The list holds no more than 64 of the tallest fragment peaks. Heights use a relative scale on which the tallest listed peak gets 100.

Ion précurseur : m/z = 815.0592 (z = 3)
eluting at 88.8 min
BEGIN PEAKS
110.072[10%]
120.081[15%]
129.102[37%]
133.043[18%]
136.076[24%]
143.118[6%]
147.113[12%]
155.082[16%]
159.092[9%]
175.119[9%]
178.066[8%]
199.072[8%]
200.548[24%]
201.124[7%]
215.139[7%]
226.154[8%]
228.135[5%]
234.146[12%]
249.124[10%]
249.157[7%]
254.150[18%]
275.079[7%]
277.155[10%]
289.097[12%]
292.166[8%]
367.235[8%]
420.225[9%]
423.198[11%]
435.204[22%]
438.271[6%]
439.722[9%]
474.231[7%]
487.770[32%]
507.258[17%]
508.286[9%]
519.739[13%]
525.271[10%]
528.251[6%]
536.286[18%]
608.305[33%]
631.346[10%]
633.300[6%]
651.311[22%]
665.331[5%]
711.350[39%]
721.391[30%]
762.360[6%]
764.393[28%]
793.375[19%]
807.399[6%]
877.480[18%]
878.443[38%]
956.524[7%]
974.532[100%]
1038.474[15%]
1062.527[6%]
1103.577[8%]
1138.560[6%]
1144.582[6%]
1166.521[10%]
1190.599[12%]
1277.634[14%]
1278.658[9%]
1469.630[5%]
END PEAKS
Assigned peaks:
y1	147.113
y2	234.146
y3	420.225
y4	507.258
y5	608.305
y6	721.391
y8	877.480
y9	974.532
y9^2	487.770
y10	1103.577
y11	1190.599
y12	1277.634
b4	423.198
b5	536.286
b6	651.311
b7	764.393
b8	878.443
b8^2	439.722
b9	1038.474
b9^2	519.739
b10	1166.521
b13	1469.630
y9-H2O	956.524
b6-H2O	633.300
a2	129.102
a5	508.286
int(PG)	155.082
int(IT)	215.139
int(IN)	228.135
int(PGV)	254.150
int(NC(cam))	275.079
int(C(cam)Q)	289.097
int(PGVI)	367.235
Imm-H	110.072
Imm-C(cam)	133.043
Imm-W	159.092
Assignment: VGEHIDINC(cam)QSSEPGVITSWSK
Certainty: confident
Alternatives: none
PTMs: carbamidomethylation on C9; Mass error: +3.0 ppm; Share of listed intensity explained: 68%; Backbone bonds with an ion: 17 of 21; Protein match: Basement membrane-specific heparan sulfate proteoglycan core protein (GEV33_012193, A0A8J6HA11); Species: Tenebrio molitor

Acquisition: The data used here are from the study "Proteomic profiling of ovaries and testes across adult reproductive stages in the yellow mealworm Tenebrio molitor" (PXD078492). Biological source: Tenebrio molitor. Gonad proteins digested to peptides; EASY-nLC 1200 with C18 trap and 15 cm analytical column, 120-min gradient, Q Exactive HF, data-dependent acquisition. The sample: material: ovary; time: 1 days post-eclosion. Protein digestion was performed with trypsin. Acquired on Q Exactive HF with HCD.